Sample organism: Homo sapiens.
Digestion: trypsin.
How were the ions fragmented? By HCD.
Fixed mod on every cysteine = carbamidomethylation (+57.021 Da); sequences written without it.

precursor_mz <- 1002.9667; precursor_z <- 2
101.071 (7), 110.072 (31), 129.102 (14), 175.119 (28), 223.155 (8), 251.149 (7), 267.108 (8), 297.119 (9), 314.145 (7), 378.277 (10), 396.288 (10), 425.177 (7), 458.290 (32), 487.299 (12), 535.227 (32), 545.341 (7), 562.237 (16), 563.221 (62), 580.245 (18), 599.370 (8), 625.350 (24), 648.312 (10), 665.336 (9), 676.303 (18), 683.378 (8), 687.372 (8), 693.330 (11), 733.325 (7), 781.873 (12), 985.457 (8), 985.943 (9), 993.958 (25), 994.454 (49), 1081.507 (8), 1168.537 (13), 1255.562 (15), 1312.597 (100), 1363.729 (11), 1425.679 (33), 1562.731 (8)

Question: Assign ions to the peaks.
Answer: y1 (175.119) | y4 (487.299) | y6 (687.372) | y9 (1081.507) | y10 (1168.537) | y11 (1255.562) | y12 (1312.597) | y13 (1425.679) | y14 (1562.731) | y14^2+ (781.873) | b3 (314.145) | b5 (580.245) | b6 (693.330) | b3-NH3 (297.119) | b4-H2O (425.177) | b5-H2O (562.237) | b5-NH3 (563.221) | b6-NH3 (676.303) | b7-NH3 (733.325) | a1 (101.071) | a6 (665.336) | precursor-H2O^2+ (993.958) | precursor-NH3^2+ (994.454) | internal HI-CO (223.155) | internal HI (251.149) | internal EH (267.108) | Imm-H (110.072)

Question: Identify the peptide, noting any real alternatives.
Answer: QGQEHIGSSCSFAEQALR (99%)

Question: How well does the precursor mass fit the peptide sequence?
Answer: Calculated m/z 1002.9632 implies an error of +3.4 ppm.